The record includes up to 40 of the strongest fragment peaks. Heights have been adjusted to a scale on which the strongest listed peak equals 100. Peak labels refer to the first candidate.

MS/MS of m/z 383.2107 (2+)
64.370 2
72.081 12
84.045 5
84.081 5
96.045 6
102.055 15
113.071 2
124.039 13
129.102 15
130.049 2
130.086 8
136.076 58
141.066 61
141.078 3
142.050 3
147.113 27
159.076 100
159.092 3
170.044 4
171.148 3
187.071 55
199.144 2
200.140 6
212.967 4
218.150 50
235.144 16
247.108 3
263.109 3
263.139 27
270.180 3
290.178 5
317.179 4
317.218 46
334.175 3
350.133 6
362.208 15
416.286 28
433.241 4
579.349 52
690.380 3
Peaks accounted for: {"y1": 147.113, "y2": 218.150, "y3": 317.218, "y4": 416.286, "y5": 579.349, "y5++": 290.178, "b2": 187.071, "b3": 350.133, "y1-H2O": 129.102, "y1-NH3": 130.086, "y2-H2O": 200.140, "y6-H2O": 690.380, "a2": 159.076, "internal-VV-CO": 171.148, "internal-VV": 199.144, "internal-YV-CO": 235.144, "internal-YV": 263.139, "internal-VVA": 270.180, "internal-YVV": 362.208, "internal-YVVA": 433.241, "V immonium": 72.081, "E-H2O immonium": 84.045, "K-NH3 immonium": 84.081, "E immonium": 102.055, "Y immonium": 136.076}
Putative peptide: GEYVVAK
How sure: 0.99
Calculated monoisotopic mass: 764.4069 Da
Precursor error: -0.0 ppm
Source protein: NADH dehydrogenase [ubiquinone] iron-sulfur protein 7, mitochondrial (NDUFS7, P42026)
Taxon: Bos taurus
Neutral mass: 764.407 Da
Order not shown by the fragments: G1-E2

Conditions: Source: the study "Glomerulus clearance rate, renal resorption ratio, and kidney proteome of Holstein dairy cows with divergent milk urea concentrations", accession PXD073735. The sample under study is from Bos taurus. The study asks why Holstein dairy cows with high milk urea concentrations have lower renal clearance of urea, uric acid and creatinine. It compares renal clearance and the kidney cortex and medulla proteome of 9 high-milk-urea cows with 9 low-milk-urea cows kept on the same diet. Conditions of this sample: strain: German Holstein; material: kidney cortex and medulla; medium: total mixed ration, 15% crude protein. The proteins underwent trypsin digestion. MS used: Q Exactive HF.